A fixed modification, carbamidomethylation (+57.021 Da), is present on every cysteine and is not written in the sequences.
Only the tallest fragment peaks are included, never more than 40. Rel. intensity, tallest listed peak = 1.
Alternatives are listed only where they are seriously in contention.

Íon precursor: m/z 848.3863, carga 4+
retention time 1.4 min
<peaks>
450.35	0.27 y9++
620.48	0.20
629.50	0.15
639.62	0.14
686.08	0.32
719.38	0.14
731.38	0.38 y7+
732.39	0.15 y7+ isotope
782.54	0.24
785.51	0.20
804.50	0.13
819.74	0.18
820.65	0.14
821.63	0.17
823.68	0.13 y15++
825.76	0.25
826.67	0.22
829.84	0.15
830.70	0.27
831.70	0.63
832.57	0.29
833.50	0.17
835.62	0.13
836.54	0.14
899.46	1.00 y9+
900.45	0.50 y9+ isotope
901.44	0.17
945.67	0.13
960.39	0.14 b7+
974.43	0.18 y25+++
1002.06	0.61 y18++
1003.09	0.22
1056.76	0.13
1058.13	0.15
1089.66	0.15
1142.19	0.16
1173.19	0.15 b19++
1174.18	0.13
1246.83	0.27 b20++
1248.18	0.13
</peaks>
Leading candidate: QENVYYYITTLNENYHMPAM[Oxidation]PAGAEEGIR - tentative, 45%; or QENVYYYITTLNENYHM[Oxidation]PAMPAGAEEGIR - tentative, 40%
These differ only in where the modification sits.

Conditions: Digestion enzyme: trypsin. Tandem mass spectra were obtained on LTQ Orbitrap Velos. The fragment scans are low resolution (about ±0.5 m/z).